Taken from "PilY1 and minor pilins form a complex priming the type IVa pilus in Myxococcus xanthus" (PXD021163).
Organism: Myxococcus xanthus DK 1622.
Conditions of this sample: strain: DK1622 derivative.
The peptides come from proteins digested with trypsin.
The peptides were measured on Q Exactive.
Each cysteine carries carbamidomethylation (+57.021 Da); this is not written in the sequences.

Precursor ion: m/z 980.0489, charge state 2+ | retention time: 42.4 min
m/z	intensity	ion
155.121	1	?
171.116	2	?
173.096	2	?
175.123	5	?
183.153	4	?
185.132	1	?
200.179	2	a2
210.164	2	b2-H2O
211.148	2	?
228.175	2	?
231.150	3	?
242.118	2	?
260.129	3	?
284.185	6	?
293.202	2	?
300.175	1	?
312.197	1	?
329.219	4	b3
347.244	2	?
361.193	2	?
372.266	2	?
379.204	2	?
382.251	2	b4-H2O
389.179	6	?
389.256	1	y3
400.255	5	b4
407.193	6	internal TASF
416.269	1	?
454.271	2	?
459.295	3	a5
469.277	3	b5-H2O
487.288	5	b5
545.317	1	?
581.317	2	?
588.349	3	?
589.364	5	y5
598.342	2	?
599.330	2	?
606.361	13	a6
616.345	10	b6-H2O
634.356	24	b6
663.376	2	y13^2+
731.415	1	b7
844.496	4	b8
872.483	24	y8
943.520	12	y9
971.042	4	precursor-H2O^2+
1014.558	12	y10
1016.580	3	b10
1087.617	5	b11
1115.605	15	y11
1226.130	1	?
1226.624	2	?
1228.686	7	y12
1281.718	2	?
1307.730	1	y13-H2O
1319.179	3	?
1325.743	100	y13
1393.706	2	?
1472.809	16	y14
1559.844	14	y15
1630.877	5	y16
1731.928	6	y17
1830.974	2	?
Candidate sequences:
1) KVTASFPITAAPGETVTLR [0.99]
Modified residues: none | Molecular formula: C88H147N23O27 | Precursor error: -0.2 ppm | Intensity explained: 80% | Bond coverage: 12 of 18 | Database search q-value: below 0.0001 | Protein: Membrane protein insertase YidC (yidC, Q1CVG1) | Location: 315-333 | Protein's organism: Myxococcus xanthus | Measured neutral mass: 1958.083 Da | Order not shown by the fragments: K1-V2, P12-E14, T15-V16, T17-R19